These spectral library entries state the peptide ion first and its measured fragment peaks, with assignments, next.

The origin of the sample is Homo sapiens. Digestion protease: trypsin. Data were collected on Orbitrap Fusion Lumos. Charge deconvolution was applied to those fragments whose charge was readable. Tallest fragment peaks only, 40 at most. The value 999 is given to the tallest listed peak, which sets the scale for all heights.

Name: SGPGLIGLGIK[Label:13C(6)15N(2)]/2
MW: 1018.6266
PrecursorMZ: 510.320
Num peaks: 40
110.071 37
120.081 73
129.102 28
136.076 43
137.104 36
137.116 88 y1-H2O+
155.082 36 int. GP
155.127 135 y1+
173.129 35
187.144 58
201.123 27
215.139 57
243.134 101
249.098 21
250.201 22 y2-H2O+
268.167 27 int. PGL
268.211 154 y2+
276.134 35
299.135 22 b4+
325.233 23 y3+
347.171 22
381.296 38
384.225 28 a5+
394.210 25 b5-H2O+
412.219 28 b5+
439.719 22
492.328 269
492.846 29
495.339 137 y5+
501.838 21
608.423 225 y6+
675.337 33
721.508 91 y7+
762.367 33
770.494 22
778.529 308 y8+
805.492 30
875.582 999 y9+
883.578 33
932.603 42 y10+
Confidence: high, 99%

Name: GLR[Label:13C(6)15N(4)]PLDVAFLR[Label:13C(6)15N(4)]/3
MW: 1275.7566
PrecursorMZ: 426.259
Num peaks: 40
120.081 154 imm F
129.102 45
136.076 271
143.118 53 a2+
171.113 35 b2+
185.128 142 y1+
191.118 46
197.128 34
199.181 53
201.124 39
223.144 40 y3++
233.165 34
235.108 54
260.186 65
283.144 112
298.212 107 y2+
326.171 38 int. PLD
327.130 108
337.222 62 b3+
376.673 36
405.185 52
407.824 146
435.237 47
445.280 440 y3+
474.303 47
492.281 40 int. R[Label:13C(6)15N(4)]PLD
516.317 697 y4+
547.359 48 b5+
553.834 41 y9++
582.304 158
588.392 34
590.405 37
615.385 52 y5+
623.420 34
661.386 44
662.386 999 b6+
687.271 67
730.411 34 y6+
761.455 249 b7+
850.661 40
Confidence: high, 99%

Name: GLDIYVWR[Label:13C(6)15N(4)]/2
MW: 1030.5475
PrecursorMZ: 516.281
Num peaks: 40
120.081 128
136.076 101 imm Y
143.118 304 a2+
144.081 117
147.967 99
147.984 108
147.993 140
148.002 150
148.010 224
148.019 536
148.039 983
148.048 543
148.058 241
148.066 143
148.074 130
148.084 164
148.092 135
155.127 103
171.113 181 b2+
171.149 104
227.139 999
233.165 108
255.134 113
286.140 175 b3+
286.168 150
380.146 185
386.220 282
457.808 99
470.275 122 y3+
487.300 126
493.228 104
501.019 174
633.339 664 y4+
675.346 112
677.342 214
746.422 283 y5+
770.433 316
778.390 980
861.450 690 y6+
888.376 113
Confidence: high, 99%